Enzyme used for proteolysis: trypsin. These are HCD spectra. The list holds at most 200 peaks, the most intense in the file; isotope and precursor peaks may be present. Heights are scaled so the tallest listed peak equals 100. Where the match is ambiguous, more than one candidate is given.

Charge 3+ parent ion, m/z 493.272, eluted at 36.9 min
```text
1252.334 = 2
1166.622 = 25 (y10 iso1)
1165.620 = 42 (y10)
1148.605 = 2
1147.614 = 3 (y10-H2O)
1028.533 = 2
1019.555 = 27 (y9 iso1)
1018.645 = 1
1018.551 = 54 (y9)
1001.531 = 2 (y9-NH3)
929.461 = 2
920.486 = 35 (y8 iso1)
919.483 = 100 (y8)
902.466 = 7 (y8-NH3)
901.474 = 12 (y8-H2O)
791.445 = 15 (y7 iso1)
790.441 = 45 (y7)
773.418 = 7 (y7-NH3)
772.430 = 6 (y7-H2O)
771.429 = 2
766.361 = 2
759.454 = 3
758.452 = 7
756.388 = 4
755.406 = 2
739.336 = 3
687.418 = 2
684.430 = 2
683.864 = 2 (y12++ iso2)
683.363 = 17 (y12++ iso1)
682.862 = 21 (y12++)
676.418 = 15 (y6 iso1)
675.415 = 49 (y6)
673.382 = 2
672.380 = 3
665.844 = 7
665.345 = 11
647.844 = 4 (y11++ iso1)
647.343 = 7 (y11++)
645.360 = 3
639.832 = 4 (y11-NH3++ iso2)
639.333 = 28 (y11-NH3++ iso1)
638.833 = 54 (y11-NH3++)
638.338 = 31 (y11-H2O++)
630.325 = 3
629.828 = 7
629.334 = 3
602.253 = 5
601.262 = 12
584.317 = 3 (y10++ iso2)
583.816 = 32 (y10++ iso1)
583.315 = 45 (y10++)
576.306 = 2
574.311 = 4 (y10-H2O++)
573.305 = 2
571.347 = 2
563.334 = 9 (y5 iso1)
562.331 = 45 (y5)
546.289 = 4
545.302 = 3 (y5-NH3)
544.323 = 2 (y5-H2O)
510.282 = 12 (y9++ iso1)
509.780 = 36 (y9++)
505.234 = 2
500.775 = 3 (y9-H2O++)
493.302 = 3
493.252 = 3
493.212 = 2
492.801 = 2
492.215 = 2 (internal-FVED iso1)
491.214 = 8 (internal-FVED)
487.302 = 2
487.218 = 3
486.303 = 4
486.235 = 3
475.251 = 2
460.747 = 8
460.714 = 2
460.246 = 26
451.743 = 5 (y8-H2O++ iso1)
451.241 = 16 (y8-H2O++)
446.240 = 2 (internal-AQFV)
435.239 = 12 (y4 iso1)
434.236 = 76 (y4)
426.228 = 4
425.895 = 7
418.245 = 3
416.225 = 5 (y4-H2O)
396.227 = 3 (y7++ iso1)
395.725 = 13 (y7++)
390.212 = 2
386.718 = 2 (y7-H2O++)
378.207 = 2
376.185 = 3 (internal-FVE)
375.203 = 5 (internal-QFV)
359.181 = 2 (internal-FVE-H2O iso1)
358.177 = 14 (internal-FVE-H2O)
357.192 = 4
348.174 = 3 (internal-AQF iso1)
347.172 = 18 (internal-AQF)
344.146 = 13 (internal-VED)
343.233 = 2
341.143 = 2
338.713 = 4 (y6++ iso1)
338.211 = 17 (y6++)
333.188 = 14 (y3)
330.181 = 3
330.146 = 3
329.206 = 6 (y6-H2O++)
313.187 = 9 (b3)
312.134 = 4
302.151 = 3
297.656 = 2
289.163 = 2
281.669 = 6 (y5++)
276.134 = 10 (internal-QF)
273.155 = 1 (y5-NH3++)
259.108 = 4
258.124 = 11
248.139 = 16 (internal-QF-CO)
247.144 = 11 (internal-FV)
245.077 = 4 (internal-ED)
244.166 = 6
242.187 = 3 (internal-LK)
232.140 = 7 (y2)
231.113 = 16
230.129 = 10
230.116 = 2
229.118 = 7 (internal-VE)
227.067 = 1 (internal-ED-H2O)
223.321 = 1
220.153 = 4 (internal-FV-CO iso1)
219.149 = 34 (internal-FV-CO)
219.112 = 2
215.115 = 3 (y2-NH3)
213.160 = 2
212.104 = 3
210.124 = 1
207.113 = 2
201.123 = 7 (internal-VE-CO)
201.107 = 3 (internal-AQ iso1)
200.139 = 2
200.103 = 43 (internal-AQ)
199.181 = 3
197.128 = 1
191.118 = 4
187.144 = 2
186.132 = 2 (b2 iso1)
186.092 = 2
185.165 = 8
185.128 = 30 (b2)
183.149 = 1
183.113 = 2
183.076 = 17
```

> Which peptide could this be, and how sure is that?
IAQFVEDLKTTGR
Posterior probability: 99%
Further peaks fit a co-eluting peptide: ASAALLDVPK, charge 2, m/z 492.79; its peaks: b3 230.116, y2 244.166, y3 343.233, y5 571.347, y6 684.430